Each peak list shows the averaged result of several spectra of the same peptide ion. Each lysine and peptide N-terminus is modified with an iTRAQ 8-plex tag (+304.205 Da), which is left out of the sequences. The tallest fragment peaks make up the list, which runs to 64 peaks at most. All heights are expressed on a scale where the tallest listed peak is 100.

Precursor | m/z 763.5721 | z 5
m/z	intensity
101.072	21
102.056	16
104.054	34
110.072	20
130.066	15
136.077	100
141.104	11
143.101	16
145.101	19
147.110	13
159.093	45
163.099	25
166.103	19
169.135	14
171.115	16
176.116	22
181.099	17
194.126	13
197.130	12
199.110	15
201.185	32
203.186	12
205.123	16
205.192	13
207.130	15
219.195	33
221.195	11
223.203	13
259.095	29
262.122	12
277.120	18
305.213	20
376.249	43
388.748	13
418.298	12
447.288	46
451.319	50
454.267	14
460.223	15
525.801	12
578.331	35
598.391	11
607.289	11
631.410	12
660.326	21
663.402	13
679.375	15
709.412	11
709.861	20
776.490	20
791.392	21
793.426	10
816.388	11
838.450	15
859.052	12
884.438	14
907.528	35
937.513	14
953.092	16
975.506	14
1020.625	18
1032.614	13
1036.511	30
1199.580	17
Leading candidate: AAMTNQDYPTFNFLQWYVSEQHEEEK - 0.99
Mods: only the fixed ones
Theoretical neutral mass: 3812.8242 Da
Backbone bonds with an ion: 15 of 25
Protein match: Bacterial non-heme ferritin (ftnA, P0A998)
Location: 107-132
Taxon: Escherichia coli
Order not fixed by the main ion series: Q6-D7, P9-Q15, S19-Q21
Interpreted peaks:
imm(Q): 101.072
imm(E): 102.056
imm(M): 104.054
imm(H): 110.072
imm(Y): 136.077
imm(W): 159.093
internal PT-CO: 171.115
internal PT-H2O: 181.099
internal PT: 199.110
internal EE: 259.095
internal FN: 262.122
intact tag: 305.213
b1: 376.249
b2: 447.288
y1: 451.319
internal PTFN: 460.223
b3: 578.331
internal PTFNF: 607.289
y8^2: 660.326
b4: 679.375
y3: 709.412
y9^2: 709.861
y10^2: 791.392
b5: 793.426
y4: 838.450
y11^2: 884.438
y5: 975.506
b7: 1036.511
b8: 1199.580

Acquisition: Sample source (organism): Escherichia coli. Fragmentation was done with HCD.